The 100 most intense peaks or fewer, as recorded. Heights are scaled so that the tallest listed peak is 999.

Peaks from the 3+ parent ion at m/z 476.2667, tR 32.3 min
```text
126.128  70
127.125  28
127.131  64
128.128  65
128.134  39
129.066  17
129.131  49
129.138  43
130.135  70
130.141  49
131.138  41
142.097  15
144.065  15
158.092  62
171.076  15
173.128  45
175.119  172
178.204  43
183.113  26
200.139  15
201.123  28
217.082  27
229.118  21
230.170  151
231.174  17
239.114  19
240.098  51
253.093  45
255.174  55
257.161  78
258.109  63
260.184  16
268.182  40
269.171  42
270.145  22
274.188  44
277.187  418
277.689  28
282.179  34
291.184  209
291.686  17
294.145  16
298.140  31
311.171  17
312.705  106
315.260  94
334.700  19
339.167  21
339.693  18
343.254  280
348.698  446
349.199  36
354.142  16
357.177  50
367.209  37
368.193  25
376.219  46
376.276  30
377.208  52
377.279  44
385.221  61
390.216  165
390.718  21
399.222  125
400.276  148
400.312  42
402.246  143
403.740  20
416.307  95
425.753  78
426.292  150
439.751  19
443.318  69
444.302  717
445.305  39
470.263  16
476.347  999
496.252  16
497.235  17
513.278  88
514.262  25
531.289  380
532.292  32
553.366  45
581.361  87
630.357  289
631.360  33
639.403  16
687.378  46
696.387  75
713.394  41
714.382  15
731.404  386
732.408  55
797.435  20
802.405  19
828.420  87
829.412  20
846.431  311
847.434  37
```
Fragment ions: 126.128 reporter ion, 127.125 reporter ion, 127.131 reporter ion, 128.128 reporter ion, 128.134 reporter ion, 129.131 reporter ion, 129.138 reporter ion, 130.135 reporter ion, 130.141 reporter ion, 131.138 reporter ion, 158.092 y1-NH3, 173.128 internal TV-CO, 175.119 y1, 183.113 internal TV-H2O, 201.123 internal TV, 217.082 internal DT, 229.118 internal VE, 230.170 whole tag, 231.174 whole tag iso1, 239.114 internal TH, 240.098 internal EQ-H2O, 253.093 internal HD, 257.161 y2-NH3, 258.109 internal EQ, 274.188 y2, 282.179 b3-H2O²⁺, 291.184 b3²⁺, 291.686 b3²⁺ iso1, 315.260 a1, 339.167 internal VEQ-H2O, 339.693 b4-H2O²⁺, 343.254 b1, 348.698 b4²⁺, 349.199 b4²⁺ iso1, 354.142 internal THD, 357.177 internal VEQ, 385.221 y3-NH3, 390.216 b5-H2O²⁺, 390.718 b5-H2O²⁺ iso1, 399.222 b5²⁺, 402.246 y3, 416.307 a2, 426.292 b2-H2O, 439.751 b6-H2O²⁺, 444.302 b2, 445.305 b2 iso1, 470.263 precursor-H2O³⁺, 513.278 b7²⁺, 514.262 y4-NH3, 531.289 y4, 532.292 y4 iso1, 553.366 a3, 581.361 b3, 630.357 y5, 631.360 y5 iso1, 696.387 b4, 713.394 y6-H2O, 714.382 y6-NH3, 731.404 y6, 732.408 y6 iso1, 797.435 b5, 828.420 y7-H2O, 829.412 y7-NH3, 846.431 y7, 847.434 y7 iso1
Ranked matches: {"[TMT6plex]-LTHDTVEQVR": "almost certain"}
Mods: a TMT 6/10/11-plex tag on the N-terminus
Theoretical neutral mass: 1425.7779 Da
Precursor mass error: +0.3 ppm
Share of listed intensity explained: 70%
Backbone bonds with an ion: 9 of 9
Protein match: Molybdenum cofactor sulfurase (Mocos, Q14CH1)
Taxon: Mus musculus
Precursor neutral mass: 1425.778 Da

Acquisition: Organism of origin: Mus musculus. Recorded for this sample: run type: fraction series; material: liver; genotype: Hlcs floxed; time: 24 h fasted; tmt mix: eGFP-injected control and iCre-injected Hlcs liver knockout; fraction: 20. Proteolytic enzyme: trypsin. MS2 spectra: HCD, acquired on Orbitrap Fusion Lumos.